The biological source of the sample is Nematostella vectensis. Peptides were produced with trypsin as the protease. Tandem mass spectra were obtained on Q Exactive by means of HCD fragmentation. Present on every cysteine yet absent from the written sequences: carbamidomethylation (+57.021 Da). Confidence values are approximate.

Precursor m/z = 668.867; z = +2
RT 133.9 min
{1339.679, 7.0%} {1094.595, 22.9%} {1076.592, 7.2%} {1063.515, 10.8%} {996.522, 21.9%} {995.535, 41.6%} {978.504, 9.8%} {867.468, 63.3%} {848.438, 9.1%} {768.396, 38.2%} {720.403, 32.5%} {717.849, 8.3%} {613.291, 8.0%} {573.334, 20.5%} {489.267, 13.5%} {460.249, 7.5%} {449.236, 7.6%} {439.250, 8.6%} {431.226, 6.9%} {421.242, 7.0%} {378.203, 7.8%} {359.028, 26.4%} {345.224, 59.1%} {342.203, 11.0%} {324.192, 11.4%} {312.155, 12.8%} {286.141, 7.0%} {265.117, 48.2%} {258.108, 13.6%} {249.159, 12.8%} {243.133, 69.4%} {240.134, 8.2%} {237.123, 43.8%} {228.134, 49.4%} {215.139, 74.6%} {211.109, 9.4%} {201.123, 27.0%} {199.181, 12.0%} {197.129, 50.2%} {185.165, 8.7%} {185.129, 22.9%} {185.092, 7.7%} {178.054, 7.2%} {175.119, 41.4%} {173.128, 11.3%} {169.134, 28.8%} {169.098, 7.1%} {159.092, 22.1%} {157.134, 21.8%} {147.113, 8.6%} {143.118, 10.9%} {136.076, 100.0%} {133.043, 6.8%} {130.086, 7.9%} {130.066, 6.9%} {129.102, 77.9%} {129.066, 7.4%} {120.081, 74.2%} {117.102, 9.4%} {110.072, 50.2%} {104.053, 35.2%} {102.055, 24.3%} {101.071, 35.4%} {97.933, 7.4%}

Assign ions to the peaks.
- y1 +R, 175.119
- y3 +GL, 345.224
- y4 +D, 460.249
- y5 +L, 573.334
- y6 +F, 720.403
- y7 +F, 867.468
- y8 +Q, 995.535
- y9 +V, 1094.595
- b2 +EL, 243.133
- b3 +V, 342.203
- y8-NH3, 978.504
- y8-H2O 2+, 489.267
- y9-H2O, 1076.592
- b3-H2O, 324.192
- a1, 102.055
- a2, 215.139
- int(LDG), 286.141
- immonium Q, 101.071
- immonium F, 120.081

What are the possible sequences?
ELVQFFLDGLR
Certainty: firm, 99%